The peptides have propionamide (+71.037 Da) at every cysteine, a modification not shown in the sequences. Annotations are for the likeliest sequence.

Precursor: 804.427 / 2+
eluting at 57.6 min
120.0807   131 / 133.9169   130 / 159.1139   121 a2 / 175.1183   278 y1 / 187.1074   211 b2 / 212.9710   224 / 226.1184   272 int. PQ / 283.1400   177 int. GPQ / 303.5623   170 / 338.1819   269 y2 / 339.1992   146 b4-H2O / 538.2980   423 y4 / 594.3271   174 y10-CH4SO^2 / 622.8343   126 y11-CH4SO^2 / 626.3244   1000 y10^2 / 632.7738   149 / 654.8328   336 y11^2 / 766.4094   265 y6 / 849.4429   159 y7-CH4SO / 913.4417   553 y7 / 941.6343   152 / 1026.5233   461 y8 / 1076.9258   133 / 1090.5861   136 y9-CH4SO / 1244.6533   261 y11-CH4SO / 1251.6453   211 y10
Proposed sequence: VSLGPQIM[+15.9949]EVTVYR (99%)
PTMs: oxidation on M8
Calculated monoisotopic mass: 1606.8389 Da
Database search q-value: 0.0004
Protein match: Transmembrane glycoprotein NMB (GPNMB, A0AAA9T0T2)
Protein's organism: Bos taurus
Neutral mass: 1606.839 Da
Stretches of unproven order: V1-S2, P5-Q6, E9-V10, T11-V12

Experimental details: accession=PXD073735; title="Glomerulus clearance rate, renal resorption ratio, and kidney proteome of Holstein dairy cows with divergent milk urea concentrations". Biological source: Bos taurus. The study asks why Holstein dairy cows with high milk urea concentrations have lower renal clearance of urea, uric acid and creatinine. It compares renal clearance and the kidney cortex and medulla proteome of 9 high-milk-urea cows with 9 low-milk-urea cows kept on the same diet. Sample details: strain: German Holstein; material: kidney cortex and medulla; medium: total mixed ration, 15% crude protein. The sample was digested using trypsin. Mass spectrometer: Q Exactive HF.